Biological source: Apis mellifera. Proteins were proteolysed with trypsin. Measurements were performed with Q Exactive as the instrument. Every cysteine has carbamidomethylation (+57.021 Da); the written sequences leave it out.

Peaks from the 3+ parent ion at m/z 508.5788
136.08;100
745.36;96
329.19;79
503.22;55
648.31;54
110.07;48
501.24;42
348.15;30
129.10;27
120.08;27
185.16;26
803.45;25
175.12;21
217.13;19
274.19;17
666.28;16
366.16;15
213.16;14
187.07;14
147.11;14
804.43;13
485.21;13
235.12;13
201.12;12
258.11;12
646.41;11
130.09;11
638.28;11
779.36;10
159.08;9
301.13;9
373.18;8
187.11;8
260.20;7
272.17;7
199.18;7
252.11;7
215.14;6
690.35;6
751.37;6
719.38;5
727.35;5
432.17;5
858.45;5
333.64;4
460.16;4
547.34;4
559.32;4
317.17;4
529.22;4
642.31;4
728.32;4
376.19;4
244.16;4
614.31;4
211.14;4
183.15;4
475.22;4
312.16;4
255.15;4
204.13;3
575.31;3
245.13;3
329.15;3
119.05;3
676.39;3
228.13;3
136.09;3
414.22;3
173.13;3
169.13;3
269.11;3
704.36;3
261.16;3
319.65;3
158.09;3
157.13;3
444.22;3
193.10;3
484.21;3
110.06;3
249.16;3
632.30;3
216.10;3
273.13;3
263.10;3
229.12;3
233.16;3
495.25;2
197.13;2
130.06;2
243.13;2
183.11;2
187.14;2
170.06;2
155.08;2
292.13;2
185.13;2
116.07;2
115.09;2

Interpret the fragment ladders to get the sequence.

Precursor m/z 508.5788 at 3+ works out to 1522.715 Da neutral mass.

y series, read from the C-terminus, starting from water plus a proton (19.018):
y1 175.12: +156.10 = R
y2 272.17: +97.05 = P
y3 329.19: +57.02 = G
y4 444.22: +115.03 = D
y5 501.24: +57.02 = G
y6 648.31: +147.07 = F
y7 745.36: +97.05 = P
y8 858.45: +113.09 = L/I
MH+ minus the last y ion: 665.27 = a gap, not read here

b ladder, starting at 1.007 for a proton, read from the N-terminus:
b2 235.12: +234.11 = a gap consistent with A + Y, or F + S, or H + P
b3 366.16: +131.04 = M
b4 503.22: +137.06 = H
b5 666.28: +163.06 = Y
b6 779.36: +113.08 = L/I

What the steps support is [234.11 Da]MHYLPFGDGPR; they leave the rest open. Leu and Ile weigh the same, so both are written L.

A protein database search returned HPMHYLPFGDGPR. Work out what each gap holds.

HP accounts for the 234.11 gap (calc. 234.112).
Total: 1522.714 Da calculated, 1522.715 Da from the precursor.

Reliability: 99%
Annotated peaks:
y1: 175.12
y2: 272.17
y3: 329.19
y4: 444.22
y5: 501.24
y6: 648.31
y7: 745.36
y7(2+): 373.18
y8: 858.45
b2: 235.12
b3: 366.16
b4: 503.22
b4(2+): 252.11
b5: 666.28
b5(2+): 333.64
b6: 779.36
y1-NH3: 158.09
y2-NH3: 255.15
y3-NH3: 312.16
y5-NH3: 484.21
y7-H2O: 727.35
b3-H2O: 348.15
b4-H2O: 485.21
a4: 475.22
a5: 638.28
a6: 751.37
internal-GP: 155.08
internal-LP-CO: 183.15
internal-LP: 211.14
internal-PF-CO: 217.13
internal-PF: 245.13
internal-MH: 269.11
internal-HY-CO: 273.13
internal-HY: 301.13
internal-MHY: 432.17
internal-PMHY: 529.22
internal-PMHYL: 642.31
Imm-H: 110.07
Imm-F: 120.08
Imm-Y: 136.08